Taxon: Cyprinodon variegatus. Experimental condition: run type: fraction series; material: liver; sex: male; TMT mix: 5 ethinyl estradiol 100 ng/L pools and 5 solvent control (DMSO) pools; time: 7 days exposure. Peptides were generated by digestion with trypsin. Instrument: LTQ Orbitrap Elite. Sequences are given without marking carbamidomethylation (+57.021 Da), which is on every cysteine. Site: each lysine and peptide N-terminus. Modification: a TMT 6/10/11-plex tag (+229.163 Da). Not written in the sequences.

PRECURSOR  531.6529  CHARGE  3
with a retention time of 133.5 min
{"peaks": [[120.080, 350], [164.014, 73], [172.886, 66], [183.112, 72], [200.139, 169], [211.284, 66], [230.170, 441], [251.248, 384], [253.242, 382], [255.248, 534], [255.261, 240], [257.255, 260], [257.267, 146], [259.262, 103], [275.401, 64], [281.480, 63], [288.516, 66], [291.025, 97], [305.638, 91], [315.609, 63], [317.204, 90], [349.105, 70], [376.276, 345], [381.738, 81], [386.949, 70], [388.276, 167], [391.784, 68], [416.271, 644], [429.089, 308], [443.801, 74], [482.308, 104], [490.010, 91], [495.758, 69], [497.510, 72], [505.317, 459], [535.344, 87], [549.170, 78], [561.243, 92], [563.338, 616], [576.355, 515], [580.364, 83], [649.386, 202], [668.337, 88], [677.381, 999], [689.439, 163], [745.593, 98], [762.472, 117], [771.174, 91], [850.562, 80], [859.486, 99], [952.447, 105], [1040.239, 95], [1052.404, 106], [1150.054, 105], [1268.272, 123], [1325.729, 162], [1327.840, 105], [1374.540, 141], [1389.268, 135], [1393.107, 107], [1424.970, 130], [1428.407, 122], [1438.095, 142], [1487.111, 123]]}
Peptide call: SVFNINLAEK (prob. 99%)
PTMs: only the fixed ones; Molecular formula: C67[13C]8H123N15[15N]2O20; Mass error: +1.8 ppm; Matched intensity: 44%; Source protein: Leucine--tRNA ligase, cytoplasmic (A0A3Q2D199); Residues: 1151-1160; Precursor neutral mass: 1591.937 Da; Order not fixed by the main ion series: I5-N6
Annotated peaks: 120.080 = imm F | 230.170 = tag ion | 317.204 = b1 | 376.276 = y1 | 388.276 = a2 | 416.271 = b2 | 505.317 = y2 | 535.344 = a3 | 563.338 = b3 | 576.355 = y3 | 649.386 = a4 | 677.381 = b4 | 689.439 = y4